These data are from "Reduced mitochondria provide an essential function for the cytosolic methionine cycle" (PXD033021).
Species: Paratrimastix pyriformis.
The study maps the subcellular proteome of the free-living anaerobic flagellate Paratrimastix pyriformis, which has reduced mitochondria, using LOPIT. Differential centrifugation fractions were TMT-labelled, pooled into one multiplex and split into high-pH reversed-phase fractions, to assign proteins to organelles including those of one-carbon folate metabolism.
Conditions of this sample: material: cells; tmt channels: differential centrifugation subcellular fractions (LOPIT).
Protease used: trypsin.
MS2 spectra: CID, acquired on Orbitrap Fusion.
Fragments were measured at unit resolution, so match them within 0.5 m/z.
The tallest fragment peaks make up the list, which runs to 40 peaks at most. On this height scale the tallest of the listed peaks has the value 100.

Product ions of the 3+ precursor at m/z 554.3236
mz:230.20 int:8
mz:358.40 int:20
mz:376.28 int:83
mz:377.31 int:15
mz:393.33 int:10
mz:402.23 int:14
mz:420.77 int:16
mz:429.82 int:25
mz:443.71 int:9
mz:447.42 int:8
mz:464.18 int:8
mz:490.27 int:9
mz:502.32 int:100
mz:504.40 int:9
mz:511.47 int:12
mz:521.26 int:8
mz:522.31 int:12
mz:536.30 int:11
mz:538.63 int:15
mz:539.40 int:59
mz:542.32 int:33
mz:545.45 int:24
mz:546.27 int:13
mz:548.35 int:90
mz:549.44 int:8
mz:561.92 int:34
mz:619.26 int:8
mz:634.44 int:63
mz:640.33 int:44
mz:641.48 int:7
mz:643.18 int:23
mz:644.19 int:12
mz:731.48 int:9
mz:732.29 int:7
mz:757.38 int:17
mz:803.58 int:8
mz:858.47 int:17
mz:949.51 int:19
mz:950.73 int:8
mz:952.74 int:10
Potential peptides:
  [TMT6plex]-SVVEITYTYK[TMT6plex] (99%)
Chemical formula: C72[13C]8H127N13[15N]2O22
Error: +0.0 ppm
Matched intensity: 72%
Source protein: DUF4139 domain-containing protein (PAPYR_3063, A0ABQ8UQN0)
Residues: 609-618
Taxon: Paratrimastix pyriformis
Assigned peaks:
m/z 376.28: y1
m/z 377.31: y1+i
m/z 402.23: y4^2
m/z 420.77: b6-H2O^2
m/z 429.82: b6^2
m/z 443.71: y5-H2O^2
m/z 502.32: b7-H2O^2
m/z 511.47: b7^2
m/z 521.26: y2-H2O
m/z 522.31: y2-NH3
m/z 539.40: y2
m/z 548.35: p-H2O^3
m/z 561.92: b8^2
m/z 634.44: b9-H2O^2
m/z 640.33: y3
m/z 641.48: y3+i
m/z 643.18: b9^2
m/z 757.38: b5
m/z 803.58: y4
m/z 858.47: b6